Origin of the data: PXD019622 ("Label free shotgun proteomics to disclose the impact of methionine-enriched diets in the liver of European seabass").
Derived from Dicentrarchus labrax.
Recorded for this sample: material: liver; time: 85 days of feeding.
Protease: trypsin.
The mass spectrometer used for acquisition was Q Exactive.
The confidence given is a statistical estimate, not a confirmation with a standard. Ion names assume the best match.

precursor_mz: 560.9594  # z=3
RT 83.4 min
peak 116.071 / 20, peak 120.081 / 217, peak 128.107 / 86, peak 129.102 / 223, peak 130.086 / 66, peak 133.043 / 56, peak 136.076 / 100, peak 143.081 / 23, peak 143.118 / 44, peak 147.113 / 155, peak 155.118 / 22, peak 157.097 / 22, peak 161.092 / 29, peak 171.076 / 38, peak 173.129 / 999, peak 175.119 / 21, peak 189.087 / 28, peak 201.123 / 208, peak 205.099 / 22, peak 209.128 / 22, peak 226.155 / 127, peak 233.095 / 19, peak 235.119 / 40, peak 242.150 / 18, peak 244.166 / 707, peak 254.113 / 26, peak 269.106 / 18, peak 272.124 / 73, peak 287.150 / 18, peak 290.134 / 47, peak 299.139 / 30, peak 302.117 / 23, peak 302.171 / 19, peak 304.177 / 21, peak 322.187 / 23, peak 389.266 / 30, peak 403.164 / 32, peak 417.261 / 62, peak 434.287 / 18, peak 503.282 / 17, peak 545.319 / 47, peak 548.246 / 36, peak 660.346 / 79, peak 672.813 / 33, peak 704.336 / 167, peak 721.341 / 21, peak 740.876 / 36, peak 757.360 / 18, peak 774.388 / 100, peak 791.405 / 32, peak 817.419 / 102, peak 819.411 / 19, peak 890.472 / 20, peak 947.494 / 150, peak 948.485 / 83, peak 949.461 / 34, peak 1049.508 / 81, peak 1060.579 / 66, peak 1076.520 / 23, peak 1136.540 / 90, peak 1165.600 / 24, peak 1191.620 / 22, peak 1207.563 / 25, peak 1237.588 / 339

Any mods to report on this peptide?
No, none.

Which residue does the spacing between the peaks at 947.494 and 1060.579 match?
The two peaks differ by 113.085; this matches leucine or isoleucine (L/I), residue mass 113.084.

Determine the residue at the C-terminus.
Lysine, K.

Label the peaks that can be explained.
147.113 → y1
244.166 → y2
947.494 → y8
1060.579 → y9
1191.620 → y10
740.876 → y13++
201.123 → b2
302.171 → b3
791.405 → b8
890.472 → b9
129.102 → y1-H2O
130.086 → y1-NH3
226.155 → y2-H2O
173.129 → a2
157.097 → int GV
161.092 → int TS-CO
171.076 → int TS-H2O
189.087 → int TS
205.099 → int TM-CO
233.095 → int TM
272.124 → int TST-H2O
290.134 → int TST
548.246 → int FRED
120.081 → imm F

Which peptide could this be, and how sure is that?
TVTSTMLGVFREDPK
Certainty: very strong
Looks chimeric with: RFIQDNIFGIC(cam)PHMTDDNKDQLK/5 at m/z 561.87, with b2 304.177, b3 417.261, y4 503.282, b4 545.319, b5 660.346, b6 774.388, y9 1076.520, y10 1207.563